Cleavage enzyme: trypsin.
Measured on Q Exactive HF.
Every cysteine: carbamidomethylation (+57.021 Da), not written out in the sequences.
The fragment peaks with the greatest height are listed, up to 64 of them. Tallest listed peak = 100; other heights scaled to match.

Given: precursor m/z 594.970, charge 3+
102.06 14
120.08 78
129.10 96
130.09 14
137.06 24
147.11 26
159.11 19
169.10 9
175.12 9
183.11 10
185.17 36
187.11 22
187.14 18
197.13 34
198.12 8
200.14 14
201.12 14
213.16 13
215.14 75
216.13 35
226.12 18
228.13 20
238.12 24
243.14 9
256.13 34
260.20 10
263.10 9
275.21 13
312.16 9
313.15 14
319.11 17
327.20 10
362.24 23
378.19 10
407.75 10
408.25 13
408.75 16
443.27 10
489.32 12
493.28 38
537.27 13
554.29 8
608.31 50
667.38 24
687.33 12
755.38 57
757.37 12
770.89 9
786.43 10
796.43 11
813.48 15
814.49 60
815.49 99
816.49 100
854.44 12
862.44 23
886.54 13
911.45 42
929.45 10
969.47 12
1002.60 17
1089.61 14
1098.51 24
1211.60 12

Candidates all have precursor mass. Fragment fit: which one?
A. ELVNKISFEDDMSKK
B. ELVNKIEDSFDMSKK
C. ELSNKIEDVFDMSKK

Option C. Number of matched b and y ions: 6 for A, 8 for B and 13 for C.

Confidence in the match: high
Peak assignments:
- 147.11: y1
- 275.21: y2
- 362.24: y3
- 493.28: y4
- 608.31: y5
- 755.38: y6
- 378.19: y6(2+)
- 854.44: y7
- 969.47: y8
- 1098.51: y9
- 1211.60: y10
- 770.89: y13(2+)
- 929.45: b8
- 129.10: y1-H2O
- 130.09: y1-NH3
- 312.16: b3-H2O
- 554.29: b5-H2O
- 667.38: b6-H2O
- 796.43: b7-H2O
- 911.45: b8-H2O
- 102.06: a1
- 215.14: a2
- 120.08: F immonium